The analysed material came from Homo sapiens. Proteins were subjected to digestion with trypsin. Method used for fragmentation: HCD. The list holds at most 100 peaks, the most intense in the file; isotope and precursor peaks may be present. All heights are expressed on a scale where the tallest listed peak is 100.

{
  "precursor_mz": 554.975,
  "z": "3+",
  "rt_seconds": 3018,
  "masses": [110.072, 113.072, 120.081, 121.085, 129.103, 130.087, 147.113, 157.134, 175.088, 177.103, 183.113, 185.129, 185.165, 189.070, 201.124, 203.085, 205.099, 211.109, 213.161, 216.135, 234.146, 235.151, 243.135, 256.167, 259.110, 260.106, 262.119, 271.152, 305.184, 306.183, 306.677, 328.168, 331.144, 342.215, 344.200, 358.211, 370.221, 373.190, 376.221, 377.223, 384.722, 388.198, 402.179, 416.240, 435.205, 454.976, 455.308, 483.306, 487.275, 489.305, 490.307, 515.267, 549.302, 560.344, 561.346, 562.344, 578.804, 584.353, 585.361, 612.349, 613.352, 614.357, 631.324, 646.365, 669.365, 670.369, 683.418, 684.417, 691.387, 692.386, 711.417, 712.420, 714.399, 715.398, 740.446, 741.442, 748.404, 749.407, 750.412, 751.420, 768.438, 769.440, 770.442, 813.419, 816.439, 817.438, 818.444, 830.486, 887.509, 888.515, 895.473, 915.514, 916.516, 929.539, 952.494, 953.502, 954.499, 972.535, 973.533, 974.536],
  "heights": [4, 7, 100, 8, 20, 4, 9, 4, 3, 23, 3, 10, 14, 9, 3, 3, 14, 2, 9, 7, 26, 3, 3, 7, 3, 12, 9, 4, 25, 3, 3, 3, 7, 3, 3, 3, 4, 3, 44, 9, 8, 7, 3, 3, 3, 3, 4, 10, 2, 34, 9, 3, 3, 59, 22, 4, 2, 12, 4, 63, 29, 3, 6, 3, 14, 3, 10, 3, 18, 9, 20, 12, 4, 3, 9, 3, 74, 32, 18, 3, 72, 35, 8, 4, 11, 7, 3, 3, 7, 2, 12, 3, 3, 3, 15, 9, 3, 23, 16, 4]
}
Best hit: GGRVLEVGFGMAIAASK 99%
Modifications: none
Calculated mass: 1661.8923 Da
Matched intensity: 89%
Cleavages seen: 14 of 16
Protein match: Guanidinoacetate N-methyltransferase (GAMT, Q14353)
Location: 61-77
Neutral mass: 1661.903 Da
Order taken from the database: G1-R3
Ion assignments: 120.08 is immonium F | 121.09 is immonium F iso1 | 129.10 is y1-H2O | 130.09 is y1-NH3 | 147.11 is y1 | 157.13 is internal-AI-CO | 177.10 is b4-NH3++ | 185.13 is internal-AI | 185.17 is internal-VL-CO | 189.07 is internal-GM | 203.09 is internal-MA | 205.10 is internal-GF | 213.16 is internal-VL | 216.14 is y2-H2O | 234.15 is y2 | 235.15 is y2 iso1 | 243.14 is internal-LE | 256.17 is internal-AIA | 260.11 is internal-GMA | 262.12 is internal-GFG | 271.15 is b3 | 305.18 is y3 | 306.68 is b6++ | 358.21 is y4-H2O | 370.22 is b4 | 373.19 is internal-GMAI | 376.22 is y4 | 377.22 is y4 iso1 | 384.72 is b8++ | 455.31 is a5 | 483.31 is b5 | 489.31 is y5 | 490.31 is y5 iso1 | 549.30 is parent-NH3+++ | 560.34 is y6 | 561.35 is y6 iso1 | 562.34 is y6 iso2 | 578.80 is b12-H2O++ | 584.35 is a6 | 585.36 is a6 iso1 | 612.35 is b6 | 613.35 is b6 iso1 | 614.36 is b6 iso2 | 683.42 is a7 | 684.42 is a7 iso1 | 691.39 is y7 | 692.39 is y7 iso1 | 711.42 is b7 | 712.42 is b7 iso1 | 740.45 is a8 | 748.40 is y8 | 749.41 is y8 iso1 | 750.41 is y8 iso2 | 751.42 is y8 iso3 | 768.44 is b8 | 769.44 is b8 iso1 | 770.44 is b8 iso2 | 887.51 is a9 | 888.52 is a9 iso1 | 895.47 is y9 | 915.51 is b9 | 916.52 is b9 iso1 | 952.49 is y10 | 953.50 is y10 iso1 | 954.50 is y10 iso2 | 972.54 is b10 | 973.53 is b10 iso1 | 974.54 is b10 iso2